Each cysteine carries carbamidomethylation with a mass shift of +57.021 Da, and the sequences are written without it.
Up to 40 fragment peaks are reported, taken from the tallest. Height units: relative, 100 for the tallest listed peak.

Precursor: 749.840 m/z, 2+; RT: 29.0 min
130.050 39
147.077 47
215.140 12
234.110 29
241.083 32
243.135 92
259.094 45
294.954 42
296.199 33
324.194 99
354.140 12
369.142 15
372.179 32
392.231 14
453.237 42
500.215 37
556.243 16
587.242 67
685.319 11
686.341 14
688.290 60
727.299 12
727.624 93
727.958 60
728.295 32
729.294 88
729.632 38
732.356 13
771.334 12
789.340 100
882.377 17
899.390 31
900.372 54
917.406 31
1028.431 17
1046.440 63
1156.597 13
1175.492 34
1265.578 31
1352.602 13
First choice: (pyro)-QVIEEQTTSHESQ
How sure: 99%
Other candidates: none in contention
Modified residues: cyclisation to pyroglutamate on the N-terminus | Calculated mass: 1497.6583 Da | Intensity explained: 69%
Interpreted peaks:
m/z 789.340: y7
m/z 324.194: b3
m/z 243.135: internal IE
m/z 587.242: y5
m/z 1046.440: y9
m/z 688.290: y6
m/z 900.372: y8-NH3
m/z 147.077: y1
m/z 259.094: internal EE
m/z 453.237: b4
m/z 130.050: y1-NH3
m/z 500.215: y4
m/z 1175.492: y10
m/z 296.199: a3
m/z 372.179: internal IEE
m/z 241.083: internal EE-H2O
m/z 899.390: y8-H2O
m/z 917.406: y8
m/z 1265.578: b11
m/z 234.110: y2
m/z 1028.431: y9-H2O
m/z 1352.602: b12
m/z 771.334: y7-H2O
m/z 215.140: internal IE-CO
m/z 685.319: y12-H2O 2+

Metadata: Sample source (organism): Homo sapiens. MS/MS fragmentation: HCD.